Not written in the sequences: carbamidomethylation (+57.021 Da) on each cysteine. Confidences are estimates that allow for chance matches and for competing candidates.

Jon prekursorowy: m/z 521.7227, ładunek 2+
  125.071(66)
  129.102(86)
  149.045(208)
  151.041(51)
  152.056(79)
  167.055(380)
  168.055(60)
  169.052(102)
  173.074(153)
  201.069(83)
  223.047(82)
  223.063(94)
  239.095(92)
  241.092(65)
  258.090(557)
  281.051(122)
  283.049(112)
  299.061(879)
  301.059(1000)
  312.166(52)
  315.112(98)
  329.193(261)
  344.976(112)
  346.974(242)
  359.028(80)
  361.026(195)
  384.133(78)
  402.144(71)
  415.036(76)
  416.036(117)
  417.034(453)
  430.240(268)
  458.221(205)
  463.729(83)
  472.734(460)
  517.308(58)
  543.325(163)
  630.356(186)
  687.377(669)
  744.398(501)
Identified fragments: 329.193 y3 +PGR, 430.240 y4 +T, 543.325 y5 +I, 630.356 y6 +S, 687.377 y7 +G, 744.398 y8 +G, 312.166 y3-NH3, 201.069 b2-H3PO4, 258.090 b3-H3PO4, 315.112 b4-H3PO4, 402.144 b5-H3PO4, 472.734 p-H3PO4++
Best match: S[Phospho]MGGSITPGR, 99%
Modifications: phosphorylation on S1
Elemental formula: C38H68N13O17PS
Calculated monoisotopic mass: 1041.4314 Da
Error: -0.6 ppm
Backbone bonds with an ion: 6 of 9
Neutral mass: 1041.431 Da

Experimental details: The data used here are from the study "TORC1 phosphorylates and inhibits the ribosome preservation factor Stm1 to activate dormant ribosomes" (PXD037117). The study covers Saccharomyces cerevisiae and Homo sapiens. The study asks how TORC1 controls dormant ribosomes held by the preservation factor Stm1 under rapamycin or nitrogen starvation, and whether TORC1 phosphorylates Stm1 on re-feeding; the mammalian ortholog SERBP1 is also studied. Sample details: extract: phosphopeptides (Fe(III)-IMAC enrichment). The mass spectrometer used for acquisition was Orbitrap Fusion Lumos.